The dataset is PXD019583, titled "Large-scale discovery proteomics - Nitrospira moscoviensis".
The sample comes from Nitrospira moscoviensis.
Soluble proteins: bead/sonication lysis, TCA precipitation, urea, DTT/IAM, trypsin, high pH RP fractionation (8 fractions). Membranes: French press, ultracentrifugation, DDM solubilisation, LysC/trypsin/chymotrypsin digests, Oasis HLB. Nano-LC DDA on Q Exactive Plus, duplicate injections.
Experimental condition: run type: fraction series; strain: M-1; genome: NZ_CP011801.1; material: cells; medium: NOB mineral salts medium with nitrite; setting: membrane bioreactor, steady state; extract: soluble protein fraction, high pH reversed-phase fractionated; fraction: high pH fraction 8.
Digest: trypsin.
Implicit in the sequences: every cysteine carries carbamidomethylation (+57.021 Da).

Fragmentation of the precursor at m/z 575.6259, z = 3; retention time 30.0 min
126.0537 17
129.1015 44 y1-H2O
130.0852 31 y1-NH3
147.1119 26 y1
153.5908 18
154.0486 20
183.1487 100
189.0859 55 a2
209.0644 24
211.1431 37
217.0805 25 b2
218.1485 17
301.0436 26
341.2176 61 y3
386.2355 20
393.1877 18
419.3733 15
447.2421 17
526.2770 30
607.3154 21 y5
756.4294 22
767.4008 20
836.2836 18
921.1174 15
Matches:
* SEPITSTSTTIHEPPK (confidence 90%)
Cleavages seen: 4 of 15
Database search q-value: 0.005
From protein: Thiol-disulfide oxidoreductase ResA (resA, A0A0K2G859)
Residues: 2-17
Organism: Nitrospira moscoviensis
Observed mass: 1723.856 Da
Order not shown by the fragments: S1-E2, P3-I11, H12-E13